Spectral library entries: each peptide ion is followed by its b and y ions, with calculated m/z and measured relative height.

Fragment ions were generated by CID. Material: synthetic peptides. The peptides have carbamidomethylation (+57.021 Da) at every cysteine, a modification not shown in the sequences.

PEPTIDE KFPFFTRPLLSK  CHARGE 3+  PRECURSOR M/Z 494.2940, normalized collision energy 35
147.113 (6) (y1)
174.118 (1) (y3^2)
187.115 (1) (b3^2)
230.660 (1) (y4^2)
234.145 (12) (y2)
276.171 (37) (b2)
279.186 (3) (y5^2)
334.184 (1) (b5^2)
347.229 (3) (y3)
357.237 (2) (y6^2)
373.223 (1) (b3)
407.761 (2) (y7^2)
460.313 (1) (y4)
462.758 (8) (b7^2)
481.295 (11) (y8^2)
511.285 (3) (b8^2)
520.292 (1) (b4)
554.829 (16) (y9^2)
557.366 (13) (y5)
567.827 (3) (b9^2)
603.356 (999) (y10^2)
624.369 (18) (b10^2)
667.885 (62) (b11^2)
676.890 (573) (y11^2)
713.467 (2) (y6)
768.408 (1) (b6)
814.515 (3) (y7)
924.509 (1) (b7)
961.583 (9) (y8)
1108.651 (2) (y9)

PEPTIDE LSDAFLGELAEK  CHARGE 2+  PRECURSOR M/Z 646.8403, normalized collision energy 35
201.123 (52) (b2)
276.155 (104) (y2)
316.150 (119) (b3)
347.193 (197) (y3)
380.216 (2) (y7^2)
387.187 (195) (b4)
453.750 (20) (y8^2)
460.277 (438) (y4)
489.269 (56) (y9^2)
534.256 (464) (b5)
546.782 (44) (y10^2)
589.319 (158) (y5)
590.298 (71) (y11^2)
704.361 (67) (b7)
759.425 (999) (y7)
833.404 (115) (b8)
906.493 (746) (y8)
946.488 (164) (b9)
977.530 (174) (y9)
1017.525 (143) (b10)
1092.557 (420) (y10)
1146.568 (136) (b11)
1179.589 (87) (y11)

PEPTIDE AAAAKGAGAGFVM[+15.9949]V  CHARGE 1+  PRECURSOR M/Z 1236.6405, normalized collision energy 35
413.251 (25) (b5)
470.272 (21) (b6)
541.309 (139) (b7)
568.280 (18) (y5)
598.331 (57) (b8)
669.368 (174) (b9)
696.339 (111) (y7)
726.389 (60) (b10)
767.376 (39) (y8)
824.397 (293) (y9)
873.458 (388) (b11)
952.492 (203) (y10)
972.526 (999) (b12)
1023.529 (162) (y11)
1094.566 (133) (y12)
1119.562 (441) (b13)
1165.603 (33) (y13)

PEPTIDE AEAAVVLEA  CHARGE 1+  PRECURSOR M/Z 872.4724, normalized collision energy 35
272.124 (17) (b3)
332.182 (4) (y3)
343.161 (9) (b4)
431.250 (34) (y4)
442.230 (108) (b5)
530.318 (14) (y5)
541.298 (289) (b6)
601.356 (11) (y6)
654.382 (461) (b7)
672.393 (21) (y7)
783.425 (999) (b8)
801.435 (6) (y8)

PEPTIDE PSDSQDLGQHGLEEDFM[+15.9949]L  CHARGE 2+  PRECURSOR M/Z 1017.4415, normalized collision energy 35
300.119 (47) (b3)
387.151 (38) (b4)
426.206 (152) (y3)
515.210 (107) (b5)
533.233 (22) (b10^2)
541.233 (62) (y4)
618.286 (24) (b12^2)
630.237 (542) (b6)
646.285 (33) (y11^2)
670.275 (61) (y5)
682.807 (54) (b13^2)
743.321 (185) (b7)
747.329 (97) (b14^2)
760.340 (34) (y13^2)
799.318 (119) (y6)
800.342 (89) (b8)
804.842 (388) (b15^2)
824.370 (33) (y14^2)
867.886 (84) (y15^2)
878.376 (541) (b16^2)
912.402 (96) (y7)
925.399 (88) (y16^2)
928.401 (253) (b9)
951.894 (999) (b17^2)
969.423 (349) (y8)
1065.460 (488) (b10)
1106.482 (368) (y9)
1122.481 (97) (b11)
1234.541 (36) (y10)
1235.565 (383) (b12)
1291.562 (519) (y11)
1364.608 (322) (b13)
1404.646 (493) (y12)
1493.650 (319) (b14)
1519.673 (103) (y13)
1608.677 (489) (b15)
1647.732 (18) (y14)
1734.764 (58) (y15)
1755.746 (155) (b16)
1849.791 (8) (y16)
1902.781 (2) (b17)
1936.823 (4) (y17)

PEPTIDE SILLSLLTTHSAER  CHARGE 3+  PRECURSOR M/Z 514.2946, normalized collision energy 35
175.119 (19) (y1)
201.123 (115) (b2)
300.148 (14) (y5^2)
304.162 (10) (y2)
314.207 (75) (b3)
350.672 (32) (y6^2)
375.199 (8) (y3)
401.196 (140) (y7^2)
427.292 (61) (b4)
457.738 (120) (y8^2)
462.231 (35) (y4)
514.280 (1) (y9^2)
514.324 (1) (b5)
540.327 (15) (b10^2)
557.796 (340) (y10^2)
599.290 (10) (y5)
614.338 (390) (y11^2)
619.361 (3) (b12^2)
627.408 (21) (b6)
670.880 (999) (y12^2)
700.337 (10) (y6)
727.422 (6) (y13^2)
740.492 (19) (b7)
801.385 (11) (y7)
841.539 (7) (b8)
914.469 (7) (y8)
942.587 (2) (b9)
1166.678 (1) (b11)

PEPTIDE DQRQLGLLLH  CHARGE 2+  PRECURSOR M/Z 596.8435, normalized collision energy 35
244.093 (2) (b2)
269.161 (64) (y2)
321.172 (1) (b5^2)
333.221 (1) (y6^2)
382.245 (52) (y3)
397.250 (13) (y7^2)
400.194 (11) (b3)
406.225 (10) (b7^2)
462.767 (37) (b8^2)
475.301 (14) (y8^2)
495.329 (14) (y4)
519.309 (17) (b9^2)
528.253 (16) (b4)
539.330 (999) (y9^2)
552.350 (45) (y5)
641.337 (42) (b5)
665.434 (17) (y6)
698.358 (12) (b6)
793.493 (11) (y7)
811.442 (98) (b7)
924.526 (191) (b8)
949.594 (4) (y8)
1037.610 (442) (b9)

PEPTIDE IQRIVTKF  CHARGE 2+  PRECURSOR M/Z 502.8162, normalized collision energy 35
166.086 (102) (y1)
242.150 (59) (b2)
256.171 (1) (b4^2)
294.181 (121) (y2)
304.194 (3) (y5^2)
305.705 (5) (b5^2)
356.229 (28) (b6^2)
382.245 (11) (y6^2)
395.229 (131) (y3)
398.251 (132) (b3)
420.277 (507) (b7^2)
446.274 (71) (y7^2)
494.297 (999) (y4)
511.335 (89) (b4)
607.381 (33) (y5)
610.404 (804) (b5)
711.451 (819) (b6)
763.482 (91) (y6)
839.546 (154) (b7)
891.541 (23) (y7)

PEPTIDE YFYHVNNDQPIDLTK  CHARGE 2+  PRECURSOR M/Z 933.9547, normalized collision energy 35
311.139 (21) (b2)
361.245 (94) (y3)
465.251 (9) (y8^2)
474.202 (15) (b3)
476.271 (175) (y4)
522.272 (21) (y9^2)
527.225 (7) (b8^2)
589.356 (15) (y5)
591.254 (13) (b9^2)
611.261 (203) (b4)
628.828 (10) (y11^2)
639.781 (19) (b10^2)
686.408 (635) (y6)
696.323 (9) (b11^2)
697.357 (430) (y12^2)
710.330 (494) (b5)
753.836 (42) (b12^2)
778.889 (494) (y13^2)
810.378 (20) (b13^2)
814.467 (266) (y7)
824.373 (119) (b6)
852.423 (95) (y14^2)
860.902 (38) (b14^2)
929.494 (1) (y8)
938.416 (21) (b7)
1043.537 (135) (y9)
1053.443 (552) (b8)
1157.580 (999) (y10)
1181.501 (645) (b9)
1256.648 (546) (y11)
1278.554 (12) (b10)
1391.638 (230) (b11)
1393.707 (183) (y12)
1506.665 (285) (b12)
1556.770 (46) (y13)
1619.749 (154) (b13)
1703.839 (19) (y14)
1720.797 (55) (b14)

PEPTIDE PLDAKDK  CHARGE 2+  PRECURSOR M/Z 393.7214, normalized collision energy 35
147.113 (106) (y1)
211.144 (281) (b2)
231.140 (5) (y4^2)
262.140 (65) (y2)
263.155 (8) (b5^2)
288.653 (9) (y5^2)
320.669 (14) (b6^2)
326.171 (159) (b3)
345.195 (32) (y6^2)
397.208 (23) (b4)
461.272 (143) (y4)
525.303 (98) (b5)
576.299 (999) (y5)
640.330 (183) (b6)
689.383 (265) (y6)